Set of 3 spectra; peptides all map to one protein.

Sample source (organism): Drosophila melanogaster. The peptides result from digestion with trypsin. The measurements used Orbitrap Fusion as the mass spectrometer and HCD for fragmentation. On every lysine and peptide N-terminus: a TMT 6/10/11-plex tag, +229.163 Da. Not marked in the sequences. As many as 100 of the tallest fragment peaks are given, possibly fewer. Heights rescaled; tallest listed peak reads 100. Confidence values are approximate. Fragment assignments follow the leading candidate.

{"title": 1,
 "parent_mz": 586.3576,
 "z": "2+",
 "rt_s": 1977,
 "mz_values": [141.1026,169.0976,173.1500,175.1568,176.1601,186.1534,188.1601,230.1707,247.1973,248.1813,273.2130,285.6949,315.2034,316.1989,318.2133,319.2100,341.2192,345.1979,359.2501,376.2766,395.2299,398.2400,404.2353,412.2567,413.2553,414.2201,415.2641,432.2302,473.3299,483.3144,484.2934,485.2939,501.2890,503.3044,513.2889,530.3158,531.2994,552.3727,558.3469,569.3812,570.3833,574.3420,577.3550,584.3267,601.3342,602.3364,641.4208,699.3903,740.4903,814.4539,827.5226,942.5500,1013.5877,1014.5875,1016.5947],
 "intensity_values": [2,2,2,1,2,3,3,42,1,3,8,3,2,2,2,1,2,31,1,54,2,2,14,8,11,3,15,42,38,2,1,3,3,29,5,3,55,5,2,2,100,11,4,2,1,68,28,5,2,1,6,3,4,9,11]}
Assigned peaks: 570.3833 -> y3 | 602.3364 -> b4 | 531.2994 -> b3 | 376.2766 -> y1 | 432.2302 -> b2 | 230.1707 -> cleaved tag | 473.3299 -> y2 | 345.1979 -> b1 | 503.3044 -> a3 | 641.4208 -> y4 | 404.2353 -> a2 | 574.3420 -> a4 | 827.5226 -> y6 | 513.2889 -> b3-H2O | 552.3727 -> y3-H2O | 699.3903 -> b5 | 577.3550 -> parent-H2O^2+ | 414.2201 -> b2-H2O | 740.4903 -> y5 | 169.0976 -> internal AP | 141.1026 -> internal AP-CO | 584.3267 -> b4-H2O | 359.2501 -> y1-NH3
ID: DSVAPPK
Conf.: 99%

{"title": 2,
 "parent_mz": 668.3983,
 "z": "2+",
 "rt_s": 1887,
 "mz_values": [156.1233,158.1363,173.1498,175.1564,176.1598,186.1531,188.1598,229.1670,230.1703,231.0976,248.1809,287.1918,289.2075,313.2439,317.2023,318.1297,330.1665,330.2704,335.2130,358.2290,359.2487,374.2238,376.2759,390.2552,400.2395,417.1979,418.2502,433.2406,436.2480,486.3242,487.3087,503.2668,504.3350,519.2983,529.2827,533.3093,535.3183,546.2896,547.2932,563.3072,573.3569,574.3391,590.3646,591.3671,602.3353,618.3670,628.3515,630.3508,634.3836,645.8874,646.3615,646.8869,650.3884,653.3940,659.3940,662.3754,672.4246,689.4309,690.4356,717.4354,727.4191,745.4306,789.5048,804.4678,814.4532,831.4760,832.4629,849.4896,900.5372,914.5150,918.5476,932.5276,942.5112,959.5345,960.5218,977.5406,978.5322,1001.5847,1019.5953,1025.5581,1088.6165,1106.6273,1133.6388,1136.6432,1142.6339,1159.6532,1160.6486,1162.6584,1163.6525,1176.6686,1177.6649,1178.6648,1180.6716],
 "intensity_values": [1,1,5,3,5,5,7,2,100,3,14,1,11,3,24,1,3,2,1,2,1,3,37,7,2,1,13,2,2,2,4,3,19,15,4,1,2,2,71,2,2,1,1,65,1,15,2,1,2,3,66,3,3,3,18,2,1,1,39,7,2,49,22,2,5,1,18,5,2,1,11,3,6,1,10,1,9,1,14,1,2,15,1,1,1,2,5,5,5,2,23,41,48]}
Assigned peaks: 230.1703 -> cleaved tag | 547.2932 -> b3 | 646.3615 -> b4 | 591.3671 -> y3 | 745.4306 -> b5 | 690.4356 -> y4 | 376.2759 -> y1 | 317.2023 -> b1 | 789.5048 -> y5 | 504.3350 -> y2 | 659.3940 -> parent-H2O^2+ | 832.4629 -> b6 | 519.2983 -> a3 | 618.3670 -> a4 | 1019.5953 -> y7 | 418.2502 -> b2 | 289.2075 -> a1 | 918.5476 -> y6 | 960.5218 -> b7 | 717.4354 -> a5 | 390.2552 -> a2 | 942.5112 -> b7-H2O | 814.4532 -> b6-H2O | 529.2827 -> b3-H2O | 487.3087 -> y2-NH3 | 932.5276 -> a7 | 231.0976 -> internal TE | 330.1665 -> internal TEV | 400.2395 -> b2-H2O | 573.3569 -> y3-H2O | 804.4678 -> a6 | 486.3242 -> y2-H2O | 900.5372 -> y6-H2O | 628.3515 -> b4-H2O | 727.4191 -> b5-H2O | 574.3391 -> y3-NH3 | 672.4246 -> y4-H2O | 1001.5847 -> y7-H2O | 359.2487 -> y1-NH3
ID: STEVVSQK
Conf.: 99%

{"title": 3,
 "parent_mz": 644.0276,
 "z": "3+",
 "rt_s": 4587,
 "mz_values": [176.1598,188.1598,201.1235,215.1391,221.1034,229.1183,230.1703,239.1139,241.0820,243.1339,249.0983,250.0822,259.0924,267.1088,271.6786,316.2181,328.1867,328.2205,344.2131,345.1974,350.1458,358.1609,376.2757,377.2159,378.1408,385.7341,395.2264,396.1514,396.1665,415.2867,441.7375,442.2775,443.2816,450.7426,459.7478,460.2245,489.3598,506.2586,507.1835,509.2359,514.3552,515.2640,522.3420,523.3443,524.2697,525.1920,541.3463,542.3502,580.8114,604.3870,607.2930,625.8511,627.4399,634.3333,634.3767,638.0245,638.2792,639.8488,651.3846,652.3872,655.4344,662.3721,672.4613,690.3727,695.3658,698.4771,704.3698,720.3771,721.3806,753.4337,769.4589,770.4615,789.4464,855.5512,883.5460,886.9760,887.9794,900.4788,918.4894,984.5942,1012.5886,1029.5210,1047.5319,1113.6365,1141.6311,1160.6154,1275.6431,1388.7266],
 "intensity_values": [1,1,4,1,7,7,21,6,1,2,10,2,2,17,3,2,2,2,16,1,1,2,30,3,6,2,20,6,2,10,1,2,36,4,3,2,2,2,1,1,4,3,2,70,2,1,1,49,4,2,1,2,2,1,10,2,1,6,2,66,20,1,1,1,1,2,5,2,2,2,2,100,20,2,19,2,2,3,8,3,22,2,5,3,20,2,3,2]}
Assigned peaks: 770.4615 -> b5 | 523.3443 -> y2 | 652.3872 -> y3 | 542.3502 -> b3 | 443.2816 -> b2 | 376.2757 -> y1 | 1012.5886 -> b7 | 230.1703 -> cleaved tag | 395.2264 -> y4^2+ | 789.4464 -> y4 | 1141.6311 -> b8 | 655.4344 -> b4 | 883.5460 -> b6 | 267.1088 -> internal EH | 344.2131 -> b1 | 249.0983 -> internal EH-H2O | 634.3767 -> y3-H2O | 415.2867 -> a2 | 918.4894 -> y5 | 229.1183 -> internal ID | 239.1139 -> internal EH-CO | 396.1514 -> internal EEH | 378.1408 -> internal EEH-H2O | 639.8488 -> b9^2+ | 1047.5319 -> y6 | 704.3698 -> b10^2+ | 450.7426 -> y5-H2O^2+ | 201.1235 -> internal ID-CO | 580.8114 -> y7^2+ | 514.3552 -> a3 | 900.4788 -> y5-H2O | 459.7478 -> y5^2+ | 1113.6365 -> a8 | 1275.6431 -> y8 | 515.2640 -> y6-H2O^2+ | 984.5942 -> a7 | 855.5512 -> a6 | 638.0245 -> parent-H2O^3+ | 753.4337 -> b5-NH3 | 316.2181 -> a1 | 328.1867 -> internal VID | 243.1339 -> internal IE | 259.0924 -> internal EE | 524.2697 -> y6^2+ | 1029.5210 -> y6-H2O | 1160.6154 -> y7 | 627.4399 -> a4 | 358.1609 -> internal DIE | 1388.7266 -> y9 | 695.3658 -> b10-H2O^2+ | 509.2359 -> internal IEEH | 215.1391 -> internal IE-CO | 241.0820 -> internal EE-H2O | 525.1920 -> internal EEHE
ID: NVVIDIEEHEFK
Conf.: 99%

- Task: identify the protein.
  Stretchin-Mlck, isoform U (Strn-Mlck, A0A0B4KG35).